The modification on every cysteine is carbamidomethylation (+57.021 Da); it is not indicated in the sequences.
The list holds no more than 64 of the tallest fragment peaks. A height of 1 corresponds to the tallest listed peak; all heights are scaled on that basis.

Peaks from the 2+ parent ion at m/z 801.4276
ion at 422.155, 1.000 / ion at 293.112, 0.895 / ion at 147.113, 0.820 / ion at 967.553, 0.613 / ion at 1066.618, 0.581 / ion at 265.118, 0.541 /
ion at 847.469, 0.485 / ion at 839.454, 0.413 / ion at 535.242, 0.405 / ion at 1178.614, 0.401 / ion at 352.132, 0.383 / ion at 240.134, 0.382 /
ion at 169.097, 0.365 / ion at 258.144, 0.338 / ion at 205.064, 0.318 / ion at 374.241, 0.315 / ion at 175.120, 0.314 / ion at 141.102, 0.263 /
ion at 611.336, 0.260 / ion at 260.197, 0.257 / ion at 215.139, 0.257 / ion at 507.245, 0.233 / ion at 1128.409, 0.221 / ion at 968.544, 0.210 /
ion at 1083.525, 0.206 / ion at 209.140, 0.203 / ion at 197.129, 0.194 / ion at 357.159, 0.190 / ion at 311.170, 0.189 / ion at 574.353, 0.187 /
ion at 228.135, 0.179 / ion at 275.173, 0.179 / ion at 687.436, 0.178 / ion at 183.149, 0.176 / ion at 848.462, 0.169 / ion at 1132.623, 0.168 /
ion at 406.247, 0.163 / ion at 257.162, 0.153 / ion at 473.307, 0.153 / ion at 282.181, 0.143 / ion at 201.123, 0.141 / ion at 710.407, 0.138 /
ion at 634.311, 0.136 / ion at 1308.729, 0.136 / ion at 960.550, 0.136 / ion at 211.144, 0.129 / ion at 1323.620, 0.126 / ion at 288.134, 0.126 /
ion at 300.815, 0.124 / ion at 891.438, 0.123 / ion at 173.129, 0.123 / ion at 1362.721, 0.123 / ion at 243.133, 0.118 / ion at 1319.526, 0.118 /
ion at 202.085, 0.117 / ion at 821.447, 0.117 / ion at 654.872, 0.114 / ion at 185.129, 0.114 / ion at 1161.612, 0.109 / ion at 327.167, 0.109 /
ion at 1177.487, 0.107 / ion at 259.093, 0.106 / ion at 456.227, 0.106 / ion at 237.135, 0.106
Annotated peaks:
- 147.113: y1
- 260.197: y2
- 611.336: y5
- 710.407: y6
- 839.454: y7
- 967.553: y8
- 1066.618: y9
- 1308.729: y11
- 654.872: y11++
- 293.112: b2
- 422.155: b3
- 535.242: b4
- 634.311: b5
- 891.438: b7
- 1178.614: b10
- 821.447: y7-H2O
- 265.118: a2
- 507.245: a4
- 215.139: internal-EI-CO
- 240.134: internal-KE-H2O
- 243.133: internal-EI
- 258.144: internal-KE
- 259.093: internal-EE
Putative IDs:
* YEEIVKEVSTYIK picked at isotope +1: very likely
Modifications: none | Elemental formula: C74H117N15O24 | Precursor neutral mass: 1600.841 Da (M+1 peak) | Residues the ladder does not order: Y1-E2, S9-T10
Another precursor seems to contribute: M[Oxidation]GFCTDREDINSLCLTVVQK, 3+, precursor 801.38. Ions: b2 205.064, y2 275.173, b3 352.132, y3 374.241, y4 473.307, y5 574.353, y6 687.436, y7 847.469, y8 960.550, b9 1128.409

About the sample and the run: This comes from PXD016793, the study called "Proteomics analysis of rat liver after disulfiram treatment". The sample is from Rattus norvegicus. Proteins were cut into peptides with trypsin. Spectra were acquired by HCD fragmentation; the instrument was Q Exactive.